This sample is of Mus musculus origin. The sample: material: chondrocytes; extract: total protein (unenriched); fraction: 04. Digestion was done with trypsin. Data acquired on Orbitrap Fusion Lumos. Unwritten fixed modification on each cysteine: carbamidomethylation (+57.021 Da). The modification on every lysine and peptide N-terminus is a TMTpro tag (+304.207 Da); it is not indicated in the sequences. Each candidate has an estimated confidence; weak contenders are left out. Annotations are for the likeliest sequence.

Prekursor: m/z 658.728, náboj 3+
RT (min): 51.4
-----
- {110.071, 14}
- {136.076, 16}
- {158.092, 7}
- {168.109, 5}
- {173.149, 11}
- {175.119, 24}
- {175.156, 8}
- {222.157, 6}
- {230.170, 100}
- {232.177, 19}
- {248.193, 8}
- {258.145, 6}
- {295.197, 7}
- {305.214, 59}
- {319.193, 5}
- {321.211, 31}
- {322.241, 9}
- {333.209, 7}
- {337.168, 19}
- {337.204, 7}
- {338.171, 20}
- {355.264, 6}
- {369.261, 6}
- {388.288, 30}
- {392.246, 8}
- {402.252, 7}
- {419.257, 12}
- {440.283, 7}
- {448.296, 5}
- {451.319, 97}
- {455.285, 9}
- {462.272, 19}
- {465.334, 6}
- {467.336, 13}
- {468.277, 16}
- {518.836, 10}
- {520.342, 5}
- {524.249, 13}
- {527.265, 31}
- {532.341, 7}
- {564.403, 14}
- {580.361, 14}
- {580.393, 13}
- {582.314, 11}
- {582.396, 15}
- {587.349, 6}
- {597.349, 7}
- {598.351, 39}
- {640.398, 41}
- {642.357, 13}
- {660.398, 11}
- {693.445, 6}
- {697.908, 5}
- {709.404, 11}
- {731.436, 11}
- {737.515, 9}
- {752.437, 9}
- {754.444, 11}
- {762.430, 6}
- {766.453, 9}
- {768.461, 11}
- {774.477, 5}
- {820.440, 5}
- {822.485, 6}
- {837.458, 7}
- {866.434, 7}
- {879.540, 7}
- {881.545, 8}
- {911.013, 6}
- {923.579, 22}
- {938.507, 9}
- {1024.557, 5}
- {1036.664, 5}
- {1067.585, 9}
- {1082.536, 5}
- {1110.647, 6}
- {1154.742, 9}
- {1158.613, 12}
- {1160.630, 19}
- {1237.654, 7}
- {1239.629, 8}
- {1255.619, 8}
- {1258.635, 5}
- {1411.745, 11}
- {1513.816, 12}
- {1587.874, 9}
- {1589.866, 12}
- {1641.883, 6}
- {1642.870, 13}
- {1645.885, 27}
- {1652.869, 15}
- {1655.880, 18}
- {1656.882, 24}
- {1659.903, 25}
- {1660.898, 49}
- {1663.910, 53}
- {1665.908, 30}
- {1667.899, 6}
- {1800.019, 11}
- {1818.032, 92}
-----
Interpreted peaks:
451.319: y1
305.214: cleaved tag
923.579: b3
580.361: y2
582.314: y7-NH3^2+
709.404: y3
518.836: b4^2+
737.515: b1
938.507: y5
837.458: y4
1237.654: y8
369.261: b1^2+
762.430: b8^2+
697.908: b7^2+
820.440: y4-NH3
1036.664: b4
Sequence: KGELTQEEK, probability 90%
Modifications: only the fixed ones; Explained intensity: 18%; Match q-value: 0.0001; From protein: Ankyrin repeat and MYND domain-containing protein 2 (Ankmy2, Q3TPE9); Protein positions: 6-14; Precursor neutral mass: 1973.162 Da; Order not fixed by the main ion series: G2-E3
Probably co-isolated: KGDSSAEELK [z=3] - y2 564.403, y3 693.445, y4 822.485, y7 1067.585, y9 1239.629